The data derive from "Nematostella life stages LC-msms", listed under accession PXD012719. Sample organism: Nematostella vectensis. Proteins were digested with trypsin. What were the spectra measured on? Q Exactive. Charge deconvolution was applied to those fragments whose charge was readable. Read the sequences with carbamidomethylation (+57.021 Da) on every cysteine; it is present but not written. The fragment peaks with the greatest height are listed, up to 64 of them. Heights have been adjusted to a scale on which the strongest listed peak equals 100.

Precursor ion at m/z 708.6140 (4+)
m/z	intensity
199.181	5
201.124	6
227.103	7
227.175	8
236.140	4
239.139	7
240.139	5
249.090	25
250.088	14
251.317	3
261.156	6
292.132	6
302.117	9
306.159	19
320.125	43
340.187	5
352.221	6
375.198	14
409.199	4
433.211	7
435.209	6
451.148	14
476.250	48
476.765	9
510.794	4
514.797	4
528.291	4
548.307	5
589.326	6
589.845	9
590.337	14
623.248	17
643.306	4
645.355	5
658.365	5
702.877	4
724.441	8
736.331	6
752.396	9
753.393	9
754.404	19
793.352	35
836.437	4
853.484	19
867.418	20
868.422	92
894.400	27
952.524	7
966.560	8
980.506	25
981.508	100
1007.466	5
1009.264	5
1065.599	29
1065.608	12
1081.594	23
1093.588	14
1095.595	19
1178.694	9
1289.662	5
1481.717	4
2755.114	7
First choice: RKGADDPVLLLPELCFLTGLSDDMR [0.90]
Mods: only the fixed ones
Elemental formula: C123H203N33O39S2
Calculated monoisotopic mass: 2830.4357 Da
Intensity explained: 18%
Bonds covered: 9 of 24
Measured neutral mass: 2830.427 Da
Interpreted peaks: 306.159 [y2]; 476.765 [b9(2+)]; 528.291 [b5]; 589.845 [b11(2+)]; 623.248 [y5]; 736.331 [y6]; 793.352 [y7]; 894.400 [y8]; 952.524 [b9]; 1065.608 [b10]; 1178.694 [b11]